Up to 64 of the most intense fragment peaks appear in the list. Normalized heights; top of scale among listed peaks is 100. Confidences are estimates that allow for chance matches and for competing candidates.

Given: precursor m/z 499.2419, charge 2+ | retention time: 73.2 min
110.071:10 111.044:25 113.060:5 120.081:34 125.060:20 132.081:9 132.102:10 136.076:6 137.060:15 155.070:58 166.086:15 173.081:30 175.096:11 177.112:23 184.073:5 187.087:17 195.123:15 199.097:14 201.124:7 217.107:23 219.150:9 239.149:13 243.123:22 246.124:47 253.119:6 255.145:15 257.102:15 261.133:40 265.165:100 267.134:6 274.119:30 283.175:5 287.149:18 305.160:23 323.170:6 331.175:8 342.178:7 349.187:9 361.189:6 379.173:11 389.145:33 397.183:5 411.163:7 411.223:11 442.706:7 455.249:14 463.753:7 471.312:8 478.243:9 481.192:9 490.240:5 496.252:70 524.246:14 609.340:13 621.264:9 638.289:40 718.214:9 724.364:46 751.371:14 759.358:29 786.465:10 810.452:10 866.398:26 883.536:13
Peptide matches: {"SWDLPGSHV": "99%"}
Precursor mass error: +2.8 ppm
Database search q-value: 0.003
Precursor neutral mass: 996.469 Da
Residues whose order the peaks leave open: S1-W2, P5-G6, H8-V9
Peak labels: 110.071 -> immonium H | 246.124 -> a2 | 255.145 -> y2 | 274.119 -> b2 | 342.178 -> y3 | 379.173 -> int(PGSH) | 389.145 -> b3 | 478.243 -> y5-H2O | 490.240 -> precursor-H2O^2+ | 496.252 -> y5 | 609.340 -> y6 | 638.289 -> b6-H2O | 724.364 -> y7
Likely co-fragmented peptide: SEHGINIDL, charge 2, m/z 499.25; its peaks: 132.102 -> y1 | 411.163 -> b4 | 524.246 -> b5 | 751.371 -> b7 | 866.398 -> b8

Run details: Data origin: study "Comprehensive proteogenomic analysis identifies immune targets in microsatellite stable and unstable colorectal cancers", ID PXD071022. Species of origin: Homo sapiens. Sample details: material: primary tumor tissue (sigmoid colon); clinical group: colon adenocarcinoma; extract: HLA class I peptides (W6/32 immunoprecipitation). No digest: the peptides were measured without adding a protease. Spectra from Orbitrap Ascend.